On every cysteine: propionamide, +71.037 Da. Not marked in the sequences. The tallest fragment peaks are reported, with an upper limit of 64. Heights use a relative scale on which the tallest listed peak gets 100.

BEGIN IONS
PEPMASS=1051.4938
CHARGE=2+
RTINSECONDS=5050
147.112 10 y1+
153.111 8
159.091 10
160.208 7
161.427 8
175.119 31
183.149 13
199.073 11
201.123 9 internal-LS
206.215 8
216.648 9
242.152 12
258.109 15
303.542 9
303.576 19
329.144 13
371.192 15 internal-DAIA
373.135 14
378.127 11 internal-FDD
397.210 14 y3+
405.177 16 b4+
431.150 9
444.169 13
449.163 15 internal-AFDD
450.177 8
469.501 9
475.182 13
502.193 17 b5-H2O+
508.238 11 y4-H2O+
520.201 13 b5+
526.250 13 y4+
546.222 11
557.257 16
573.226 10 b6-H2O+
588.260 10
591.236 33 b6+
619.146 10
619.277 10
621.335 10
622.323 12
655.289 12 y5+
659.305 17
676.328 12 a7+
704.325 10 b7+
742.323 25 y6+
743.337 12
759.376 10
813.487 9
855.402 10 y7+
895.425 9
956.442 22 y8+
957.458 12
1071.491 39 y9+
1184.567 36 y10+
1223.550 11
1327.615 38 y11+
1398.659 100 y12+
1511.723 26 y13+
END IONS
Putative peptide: AAFDDAIAE(+14.02)LDTLSEESYK
Estimated probability: 0.90
Also possible: -
Chemical formula: C92H140N20O36
Monoisotopic mass: 2100.9739 Da
Backbone bonds with an ion: 14 of 18
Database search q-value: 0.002
From protein: 14-3-3 protein epsilon (YWHAE, P62261)
Position in protein: 197-215
Observed mass: 2100.973 Da
Order not shown by the fragments: A1-D4, S17-Y18

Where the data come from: The sample originates from Bos taurus. Sample conditions: strain: German Holstein; material: kidney cortex and medulla; medium: total mixed ration, 15% crude protein. Proteolytic enzyme: trypsin. Source instrument: Q Exactive HF.